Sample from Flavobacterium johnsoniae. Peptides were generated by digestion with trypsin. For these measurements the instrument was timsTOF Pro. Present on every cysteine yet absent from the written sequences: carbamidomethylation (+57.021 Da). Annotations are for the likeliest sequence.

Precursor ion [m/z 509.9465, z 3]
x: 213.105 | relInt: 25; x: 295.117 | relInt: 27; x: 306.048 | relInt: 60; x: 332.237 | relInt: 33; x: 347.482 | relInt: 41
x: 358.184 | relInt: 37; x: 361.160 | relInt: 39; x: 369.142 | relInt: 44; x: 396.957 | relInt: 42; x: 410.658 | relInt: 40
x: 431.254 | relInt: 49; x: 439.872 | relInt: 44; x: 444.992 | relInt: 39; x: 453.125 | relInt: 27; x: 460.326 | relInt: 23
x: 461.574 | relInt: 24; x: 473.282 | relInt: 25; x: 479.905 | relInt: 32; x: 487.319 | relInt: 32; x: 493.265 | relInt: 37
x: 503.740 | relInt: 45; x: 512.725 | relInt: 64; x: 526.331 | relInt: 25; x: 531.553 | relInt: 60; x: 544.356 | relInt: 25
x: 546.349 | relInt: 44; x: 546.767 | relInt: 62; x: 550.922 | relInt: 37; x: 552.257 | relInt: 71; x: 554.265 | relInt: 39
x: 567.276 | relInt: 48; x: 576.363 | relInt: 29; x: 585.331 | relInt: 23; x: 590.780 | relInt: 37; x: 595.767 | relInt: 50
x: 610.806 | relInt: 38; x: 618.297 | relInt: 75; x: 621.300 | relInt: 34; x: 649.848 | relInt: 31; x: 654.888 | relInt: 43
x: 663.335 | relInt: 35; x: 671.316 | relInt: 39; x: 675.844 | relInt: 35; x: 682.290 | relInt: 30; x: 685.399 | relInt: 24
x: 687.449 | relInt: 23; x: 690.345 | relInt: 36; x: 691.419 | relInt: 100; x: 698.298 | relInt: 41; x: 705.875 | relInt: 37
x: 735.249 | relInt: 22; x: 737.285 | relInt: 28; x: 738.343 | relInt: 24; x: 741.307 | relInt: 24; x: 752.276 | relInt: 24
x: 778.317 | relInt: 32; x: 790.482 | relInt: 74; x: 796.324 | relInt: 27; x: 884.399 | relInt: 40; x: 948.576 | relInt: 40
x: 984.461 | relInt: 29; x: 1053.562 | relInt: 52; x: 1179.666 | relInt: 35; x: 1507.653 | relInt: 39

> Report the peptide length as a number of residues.
13 residues long.

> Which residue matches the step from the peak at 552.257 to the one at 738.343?
Between the peaks lies a gap of 186.086, matching tryptophan (W), for which the residue mass is 186.079.

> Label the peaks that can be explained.
y4 = 431.254 | y5 = 544.356 | y6 = 691.419 | y7 = 790.482 | y11++ = 649.848 | b5 = 552.257 | b6 = 738.343 | b8 = 984.461 | b6-NH3++ = 361.160

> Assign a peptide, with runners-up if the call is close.
TQNAHWVFIGLNK - 0.90

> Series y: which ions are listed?
y4, y5, y6, y7 and y11.